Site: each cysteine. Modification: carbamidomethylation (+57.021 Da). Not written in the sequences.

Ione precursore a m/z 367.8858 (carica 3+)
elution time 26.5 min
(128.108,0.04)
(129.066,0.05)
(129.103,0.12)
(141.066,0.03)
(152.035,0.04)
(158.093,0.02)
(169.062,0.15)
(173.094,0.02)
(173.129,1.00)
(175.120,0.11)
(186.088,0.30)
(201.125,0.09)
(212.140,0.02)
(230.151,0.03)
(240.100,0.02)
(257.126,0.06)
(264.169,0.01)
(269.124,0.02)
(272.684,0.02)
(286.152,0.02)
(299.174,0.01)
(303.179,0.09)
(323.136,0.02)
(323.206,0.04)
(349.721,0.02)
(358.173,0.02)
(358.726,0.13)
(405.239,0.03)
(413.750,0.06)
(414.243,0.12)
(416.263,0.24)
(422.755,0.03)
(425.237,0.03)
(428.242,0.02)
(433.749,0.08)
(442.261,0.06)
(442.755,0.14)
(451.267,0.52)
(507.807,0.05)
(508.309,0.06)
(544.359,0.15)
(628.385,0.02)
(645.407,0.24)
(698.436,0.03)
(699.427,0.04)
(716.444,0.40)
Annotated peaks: {"129.066": "y1-H2O", "158.093": "GQ-CO internal", "173.094": "AT internal", "173.129": "a2", "186.088": "GQ internal", "201.125": "b2", "230.151": "a3", "257.126": "GQA internal", "264.169": "y4-NH3 2+", "272.684": "y4 2+", "299.174": "LGQ internal", "323.206": "y5 2+", "349.721": "y6-H2O 2+", "358.173": "GQAT internal", "358.726": "y6 2+", "413.750": "y7-H2O 2+", "414.243": "y7-NH3 2+", "416.263": "y3", "422.755": "y7 2+", "442.261": "y8-H2O 2+", "442.755": "y8-NH3 2+", "451.267": "y8 2+", "507.807": "y9 2+", "508.309": "y9 2+ isotope", "544.359": "y4", "628.385": "y5-NH3", "645.407": "y5", "698.436": "y6-H2O", "716.444": "y6"}
Suggested sequence: SLGQATKRLQ
Assignment confidence: 95%
Modified residues: none; Calculated monoisotopic mass: 1100.6302 Da; Intensity explained: 82%; Backbone bonds with an ion: 7 of 9; Species: Homo sapiens; Neutral mass: 1100.636 Da; Order not shown by the fragments: R8-Q10

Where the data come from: The sample derives from Homo sapiens. Fragmentation technique: HCD.